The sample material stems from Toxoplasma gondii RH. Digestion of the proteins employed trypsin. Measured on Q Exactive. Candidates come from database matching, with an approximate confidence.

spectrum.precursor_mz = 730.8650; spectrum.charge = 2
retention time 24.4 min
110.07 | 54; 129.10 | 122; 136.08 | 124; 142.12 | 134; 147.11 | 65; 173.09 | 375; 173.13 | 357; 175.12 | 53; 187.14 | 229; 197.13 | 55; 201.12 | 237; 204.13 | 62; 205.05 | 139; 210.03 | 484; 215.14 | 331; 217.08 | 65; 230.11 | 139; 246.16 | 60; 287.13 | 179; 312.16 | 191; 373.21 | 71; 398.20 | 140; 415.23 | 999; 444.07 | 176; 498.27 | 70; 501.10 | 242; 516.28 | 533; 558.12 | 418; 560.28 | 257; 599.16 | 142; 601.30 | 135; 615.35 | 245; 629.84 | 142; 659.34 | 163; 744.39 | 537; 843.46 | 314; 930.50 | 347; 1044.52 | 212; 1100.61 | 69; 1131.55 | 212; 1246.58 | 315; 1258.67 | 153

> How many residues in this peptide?
It contains 14 residues.

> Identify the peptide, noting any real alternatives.
LTDSNSVEVTPNGK (confident)

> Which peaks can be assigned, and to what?
m/z 129.10: y1-H2O
m/z 147.11: y1
m/z 173.13: internal-VT-CO
m/z 187.14: a2
m/z 197.13: b2-H2O
m/z 201.12: internal-VT
m/z 204.13: y2
m/z 215.14: b2
m/z 217.08: internal-TD
m/z 312.16: b3-H2O
m/z 398.20: y4-NH3
m/z 415.23: y4
m/z 498.27: y5-H2O
m/z 516.28: y5
m/z 615.35: y6
m/z 744.39: y7
m/z 843.46: y8
m/z 930.50: y9
m/z 1044.52: y10
m/z 1131.55: y11
m/z 1246.58: y12

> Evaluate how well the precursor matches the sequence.
Calculation gives m/z 730.8650, hence an error of 0.0 ppm.

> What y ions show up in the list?
y1, y2, y4, y5, y6, y7, y8, y9, y10, y11 and y12.